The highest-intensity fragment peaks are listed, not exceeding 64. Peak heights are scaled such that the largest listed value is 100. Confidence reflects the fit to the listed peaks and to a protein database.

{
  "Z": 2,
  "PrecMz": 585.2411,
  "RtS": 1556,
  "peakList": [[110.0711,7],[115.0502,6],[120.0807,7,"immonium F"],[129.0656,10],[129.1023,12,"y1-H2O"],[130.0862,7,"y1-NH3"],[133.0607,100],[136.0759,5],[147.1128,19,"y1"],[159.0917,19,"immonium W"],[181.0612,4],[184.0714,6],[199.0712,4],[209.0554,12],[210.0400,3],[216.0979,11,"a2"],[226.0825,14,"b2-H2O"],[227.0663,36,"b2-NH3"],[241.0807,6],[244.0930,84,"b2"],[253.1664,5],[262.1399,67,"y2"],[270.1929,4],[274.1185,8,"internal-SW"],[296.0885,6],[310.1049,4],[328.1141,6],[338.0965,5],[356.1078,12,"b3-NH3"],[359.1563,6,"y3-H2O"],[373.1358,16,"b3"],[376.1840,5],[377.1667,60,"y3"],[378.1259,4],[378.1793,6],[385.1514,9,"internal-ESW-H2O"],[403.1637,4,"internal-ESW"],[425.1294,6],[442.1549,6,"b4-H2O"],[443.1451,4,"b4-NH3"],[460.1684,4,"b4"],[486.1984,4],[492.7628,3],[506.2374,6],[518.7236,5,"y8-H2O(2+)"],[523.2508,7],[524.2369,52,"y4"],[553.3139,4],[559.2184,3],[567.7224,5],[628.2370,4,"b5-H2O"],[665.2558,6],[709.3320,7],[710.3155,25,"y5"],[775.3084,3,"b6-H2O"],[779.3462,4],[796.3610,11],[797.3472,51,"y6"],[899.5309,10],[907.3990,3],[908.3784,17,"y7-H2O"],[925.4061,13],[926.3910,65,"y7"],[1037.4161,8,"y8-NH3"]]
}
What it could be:
1. DQESWFN[Deamidated]DK, very high
Precursor mass error: +0.3 ppm
Share of listed intensity explained: 68%
Precursor neutral mass: 1168.468 Da

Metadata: The sample is from Scophthalmus maximus. Sample conditions: material: liver lipid droplets; time: 48 hours post-injection; treatment: PBS injection (control). Digestion protease: trypsin. Setup: Q Exactive HF, HCD.